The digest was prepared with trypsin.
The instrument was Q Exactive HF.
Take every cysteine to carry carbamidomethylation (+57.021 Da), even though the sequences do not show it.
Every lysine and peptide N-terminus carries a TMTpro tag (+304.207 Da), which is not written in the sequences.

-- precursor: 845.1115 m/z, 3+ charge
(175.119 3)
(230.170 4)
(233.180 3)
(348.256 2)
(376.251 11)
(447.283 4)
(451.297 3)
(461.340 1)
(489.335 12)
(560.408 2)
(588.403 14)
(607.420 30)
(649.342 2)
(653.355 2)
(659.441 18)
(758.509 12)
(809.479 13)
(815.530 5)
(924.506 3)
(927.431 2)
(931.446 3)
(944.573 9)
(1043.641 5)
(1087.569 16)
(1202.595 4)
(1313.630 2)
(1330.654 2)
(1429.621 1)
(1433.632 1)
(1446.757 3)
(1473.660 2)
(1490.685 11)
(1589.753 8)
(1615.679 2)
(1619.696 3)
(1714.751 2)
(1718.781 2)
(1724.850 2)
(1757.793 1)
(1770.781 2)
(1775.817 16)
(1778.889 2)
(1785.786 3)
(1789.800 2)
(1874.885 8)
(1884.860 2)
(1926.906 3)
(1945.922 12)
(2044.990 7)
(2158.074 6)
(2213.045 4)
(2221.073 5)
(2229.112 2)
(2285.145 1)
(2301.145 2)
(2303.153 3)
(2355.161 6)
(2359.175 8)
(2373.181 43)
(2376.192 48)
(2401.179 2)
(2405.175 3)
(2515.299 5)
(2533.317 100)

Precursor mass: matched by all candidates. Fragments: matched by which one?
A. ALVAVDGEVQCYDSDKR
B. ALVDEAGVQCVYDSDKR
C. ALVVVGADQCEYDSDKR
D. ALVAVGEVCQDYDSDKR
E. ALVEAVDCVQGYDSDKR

Choose D, ALVAVGEVCQDYDSDKR.

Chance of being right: 0.99
Annotation: y(1) (175.119) | y(2) (607.420) | y(4) (809.479) | y(5) (924.506) | y(6) (1087.569) | y(7) (1202.595) | y(8) (1330.654) | y(9) (1490.685) | y(10) (1589.753) | y(11) (1718.781) | y(12) (1775.817) | y(13) (1874.885) | y(14) (1945.922) | y(15) (2044.990) | y(16) (2158.074) | b(1) (376.251) | b(2) (489.335) | b(3) (588.403) | b(4) (659.441) | b(5) (758.509) | b(6) (815.530) | b(7) (944.573) | b(8) (1043.641) | b(11) (1446.757) | b(13) (1724.850) | b(15) (1926.906) | y(8)-NH3 (1313.630) | y(9)-NH3 (1473.660) | y(12)-H2O (1757.793) | a(1) (348.256) | a(2) (461.340) | a(3) (560.408) | parent (2533.317)